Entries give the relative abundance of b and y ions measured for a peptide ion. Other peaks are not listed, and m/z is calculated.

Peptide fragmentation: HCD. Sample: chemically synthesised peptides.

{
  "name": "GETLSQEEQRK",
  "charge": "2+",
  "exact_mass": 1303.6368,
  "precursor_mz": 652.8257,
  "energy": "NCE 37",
  "peaks": [[147.113,2,"y1+"],[187.071,43,"b2+"],[288.119,53,"b3+"],[303.214,7,"y2+"],[401.203,4,"b4+"],[409.212,3,"y6++"],[431.272,20,"y3+"],[452.728,21,"y7++"],[488.235,2,"b5+"],[509.270,11,"y8++"],[559.794,13,"y9++"],[560.315,21,"y4+"],[624.315,1,"y10++"],[689.358,29,"y5+"],[817.416,29,"y6+"],[904.448,100,"y7+"],[1017.532,20,"y8+"],[1118.580,12,"y9+"]]
}

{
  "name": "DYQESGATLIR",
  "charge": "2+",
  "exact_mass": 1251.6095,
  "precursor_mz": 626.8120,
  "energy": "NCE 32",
  "peaks": [[175.119,21,"y1+"],[279.098,21,"b2+"],[288.203,11,"y2+"],[359.216,2,"y7++"],[401.287,12,"y3+"],[407.156,16,"b3+"],[487.767,2,"y9++"],[502.335,25,"y4+"],[536.199,6,"b4+"],[573.372,12,"y5+"],[630.393,50,"y6+"],[717.425,100,"y7+"],[846.468,93,"y8+"],[974.527,32,"y9+"]]
}

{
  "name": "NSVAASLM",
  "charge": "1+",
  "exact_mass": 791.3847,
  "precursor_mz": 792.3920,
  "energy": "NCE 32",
  "peaks": [[202.082,39,"b2+"],[263.142,11,"y2+"],[301.151,100,"b3+"],[372.188,56,"b4+"],[443.225,10,"b5+"],[530.257,12,"b6+"]]
}

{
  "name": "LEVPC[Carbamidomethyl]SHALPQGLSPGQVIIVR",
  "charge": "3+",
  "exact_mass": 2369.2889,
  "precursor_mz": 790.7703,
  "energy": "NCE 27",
  "peaks": [[175.119,4,"y1+"],[243.134,70,"b2+"],[274.187,4,"y2+"],[342.202,16,"b3+"],[387.271,5,"y3+"],[441.282,48,"y8++"],[447.711,1,"b8++"],[484.798,19,"y9++"],[500.355,10,"y4+"],[504.253,2,"b9++"],[552.779,1,"b10++"],[599.424,8,"y5+"],[616.808,3,"b11++"],[645.319,18,"b12++"],[682.406,41,"y13++"],[701.861,10,"b13++"],[727.482,4,"y6+"],[738.948,2,"y14++"],[745.377,13,"b14++"],[784.504,11,"y7+"],[823.377,2,"b7+"],[881.557,100,"y8+"],[894.414,9,"b8+"],[966.528,2,"y18++"],[968.589,43,"y9+"],[1007.498,50,"b9+"],[1015.054,55,"y19++"],[1064.588,14,"y20++"],[1081.673,3,"y10+"],[1138.694,13,"y11+"],[1232.609,3,"b11+"],[1266.753,2,"y12+"],[1289.631,4,"b12+"],[1363.806,14,"y13+"],[1402.715,7,"b13+"],[1489.747,8,"b14+"]]
}

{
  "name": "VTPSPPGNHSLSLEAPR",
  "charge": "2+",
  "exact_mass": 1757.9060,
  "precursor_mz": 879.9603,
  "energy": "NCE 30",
  "peaks": [[201.123,4,"b2+"],[272.172,3,"y2+"],[343.209,7,"y3+"],[639.333,9,"y12++"],[644.338,1,"b13++"],[672.367,3,"y6+"],[687.860,100,"y13++"],[731.376,6,"y14++"],[779.902,20,"y15++"],[785.452,3,"y7+"],[830.426,4,"y16++"],[872.484,6,"y8+"],[1009.543,5,"y9+"],[1123.585,2,"y10+"],[1180.607,3,"y11+"],[1277.660,11,"y12+"],[1374.712,9,"y13+"],[1461.745,2,"y14+"],[1558.797,2,"y15+"]]
}

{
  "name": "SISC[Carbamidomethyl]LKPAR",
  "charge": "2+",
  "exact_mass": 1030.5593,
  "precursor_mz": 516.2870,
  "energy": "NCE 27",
  "peaks": [[175.119,6,"y1+"],[201.123,21,"b2+"],[288.155,5,"b3+"],[343.209,33,"y3+"],[372.713,12,"y6++"],[416.229,100,"y7++"],[448.186,4,"b4+"],[471.304,23,"y4+"],[472.771,7,"y8++"],[561.270,4,"b5+"],[584.388,17,"y5+"],[689.365,1,"b6+"],[744.419,11,"y6+"],[831.451,57,"y7+"],[857.455,2,"b8+"]]
}

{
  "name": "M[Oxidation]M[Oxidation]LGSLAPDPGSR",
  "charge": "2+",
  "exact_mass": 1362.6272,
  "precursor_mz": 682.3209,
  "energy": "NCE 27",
  "peaks": [[175.119,1,"y1+"],[295.078,32,"b2+"],[408.162,17,"b3+"],[416.225,100,"y4+"],[465.184,8,"b4+"],[531.252,2,"y5+"],[552.216,6,"b5+"],[628.305,49,"y6+"],[665.300,9,"b6+"],[699.342,37,"y7+"],[736.337,16,"b7+"],[812.426,16,"y8+"],[899.458,15,"y9+"],[948.417,10,"b9+"],[956.480,47,"y10+"],[1069.564,29,"y11+"],[1216.599,1,"y12+"]]
}

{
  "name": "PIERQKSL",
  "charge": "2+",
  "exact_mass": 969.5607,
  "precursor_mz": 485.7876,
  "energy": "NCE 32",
  "peaks": [[132.102,15,"y1+"],[211.144,27,"b2+"],[219.134,29,"y2+"],[376.724,44,"b6++"],[420.240,63,"b7++"],[437.261,13,"y7++"],[496.288,10,"b4+"],[624.346,10,"b5+"],[631.389,14,"y5+"],[752.441,48,"b6+"],[760.431,100,"y6+"],[873.515,80,"y7+"]]
}

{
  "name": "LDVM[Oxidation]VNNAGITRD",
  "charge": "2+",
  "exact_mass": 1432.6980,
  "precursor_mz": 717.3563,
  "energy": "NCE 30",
  "peaks": [[229.118,25,"b2+"],[290.146,8,"y2+"],[328.187,29,"b3+"],[391.194,30,"y3+"],[475.222,42,"b4+"],[504.278,7,"y4+"],[553.767,13,"y10++"],[561.299,46,"y5+"],[574.291,12,"b5+"],[603.301,14,"y11++"],[632.336,29,"y6+"],[688.333,3,"b6+"],[746.379,32,"y7+"],[860.422,100,"y8+"],[873.413,3,"b8+"],[959.490,78,"y9+"],[1043.519,7,"b10+"],[1106.526,30,"y10+"],[1205.594,7,"y11+"],[1320.621,6,"y12+"]]
}

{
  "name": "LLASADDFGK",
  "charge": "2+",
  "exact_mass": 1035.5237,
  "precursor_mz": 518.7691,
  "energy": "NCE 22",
  "peaks": [[227.175,50,"b2+"],[298.213,9,"b3+"],[351.203,2,"y3+"],[385.245,2,"b4+"],[405.685,3,"y8++"],[462.227,4,"y9++"],[581.257,3,"y5+"],[652.294,7,"y6+"],[739.326,21,"y7+"],[810.363,100,"y8+"],[923.447,7,"y9+"]]
}

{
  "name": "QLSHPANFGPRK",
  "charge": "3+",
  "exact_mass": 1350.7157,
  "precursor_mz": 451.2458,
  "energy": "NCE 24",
  "peaks": [[147.113,9,"y1+"],[229.148,2,"y4++"],[242.150,6,"b2+"],[302.682,8,"y5++"],[329.182,4,"b3+"],[359.703,5,"y6++"],[395.222,9,"y7++"],[400.267,13,"y3+"],[443.748,100,"y8++"],[448.225,26,"b8++"],[457.288,29,"y4+"],[466.241,2,"b4+"],[512.278,11,"y9++"],[555.794,41,"y10++"],[604.357,17,"y5+"],[612.336,10,"y11++"],[718.399,24,"y6+"],[789.437,5,"y7+"],[886.489,22,"y8+"]]
}

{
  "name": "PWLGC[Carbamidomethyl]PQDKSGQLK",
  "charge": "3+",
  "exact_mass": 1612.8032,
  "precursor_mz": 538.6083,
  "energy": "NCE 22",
  "peaks": [[147.113,2,"y1+"],[284.139,26,"b2+"],[397.223,5,"b3+"],[500.775,6,"y9++"],[580.790,4,"y10++"],[609.301,30,"y11++"],[614.276,4,"b5+"],[660.404,2,"y6+"],[665.843,100,"y12++"],[758.882,39,"y13++"],[775.431,2,"y7+"],[954.414,2,"b8+"],[1000.542,3,"y9+"]]
}

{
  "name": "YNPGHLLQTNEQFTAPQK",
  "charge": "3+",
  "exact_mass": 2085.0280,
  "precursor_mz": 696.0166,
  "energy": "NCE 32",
  "peaks": [[147.113,11,"y1+"],[275.171,8,"y2+"],[278.114,37,"b2+"],[285.127,3,"b5++"],[372.224,100,"y3+"],[398.211,3,"b7++"],[443.261,26,"y4+"],[544.309,29,"y5+"],[569.247,5,"b5+"],[634.307,4,"b11++"],[682.331,11,"b6+"],[691.377,38,"y6+"],[795.415,9,"b7+"],[819.436,21,"y7+"],[827.931,2,"y14++"],[904.968,13,"y16++"],[923.473,9,"b8+"],[948.479,8,"y8+"],[1062.521,8,"y9+"],[1138.564,4,"b10+"],[1163.569,7,"y10+"],[1267.607,4,"b11+"],[1291.628,5,"y11+"]]
}

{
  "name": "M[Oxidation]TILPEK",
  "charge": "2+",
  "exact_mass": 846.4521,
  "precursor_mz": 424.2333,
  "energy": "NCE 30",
  "peaks": [[147.113,23,"y1+"],[249.090,14,"b2+"],[276.155,10,"y2+"],[300.192,1,"y5++"],[362.174,8,"b3+"],[373.208,100,"y3+"],[486.292,48,"y4+"],[599.376,29,"y5+"],[700.424,7,"y6+"]]
}